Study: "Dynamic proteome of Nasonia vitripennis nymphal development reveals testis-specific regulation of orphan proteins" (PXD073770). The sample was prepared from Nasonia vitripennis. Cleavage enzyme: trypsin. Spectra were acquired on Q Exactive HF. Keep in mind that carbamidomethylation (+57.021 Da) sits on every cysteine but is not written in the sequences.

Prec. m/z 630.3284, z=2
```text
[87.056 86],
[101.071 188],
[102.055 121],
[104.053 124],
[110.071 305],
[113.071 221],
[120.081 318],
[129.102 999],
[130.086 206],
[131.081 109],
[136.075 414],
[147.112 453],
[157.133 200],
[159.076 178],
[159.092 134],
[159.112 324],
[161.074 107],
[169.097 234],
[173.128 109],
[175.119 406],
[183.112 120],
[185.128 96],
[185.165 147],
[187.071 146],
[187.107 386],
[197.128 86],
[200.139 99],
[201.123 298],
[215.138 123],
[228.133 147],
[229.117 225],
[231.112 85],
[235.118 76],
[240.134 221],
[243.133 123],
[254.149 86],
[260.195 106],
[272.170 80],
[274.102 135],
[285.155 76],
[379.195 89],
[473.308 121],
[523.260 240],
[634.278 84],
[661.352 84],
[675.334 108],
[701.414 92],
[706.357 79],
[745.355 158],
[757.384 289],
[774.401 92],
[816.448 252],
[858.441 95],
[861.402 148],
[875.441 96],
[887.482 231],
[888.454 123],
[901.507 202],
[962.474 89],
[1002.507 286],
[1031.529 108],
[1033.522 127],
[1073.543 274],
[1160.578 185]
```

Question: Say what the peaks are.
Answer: 87.056 Imm-N | 102.055 Imm-E | 129.102 y1-H2O | 130.086 y1-NH3 | 147.112 y1 | 159.112 a2 | 169.097 b2-H2O | 187.107 b2 | 240.134 b3-H2O | 260.195 y2 | 274.102 internal SAD | 473.308 y4 | 701.414 y6 | 816.448 y7 | 887.482 y8 | 1002.507 y9 | 1073.543 y10 | 1160.578 y11

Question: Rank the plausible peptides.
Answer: VSADADEVNVLK 0.99

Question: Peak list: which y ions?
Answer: y1, y2, y4, y6, y7, y8, y9, y10 and y11.

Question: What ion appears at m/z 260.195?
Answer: m/z 260.195 is identified as y2, representing the last 2 residues (LK), charge 1+.

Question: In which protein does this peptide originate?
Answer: Rho GTPase-activating protein 39 (A0A7M7PVC2), residues 1109 to 1120; it is shared, with other genes numbering 2.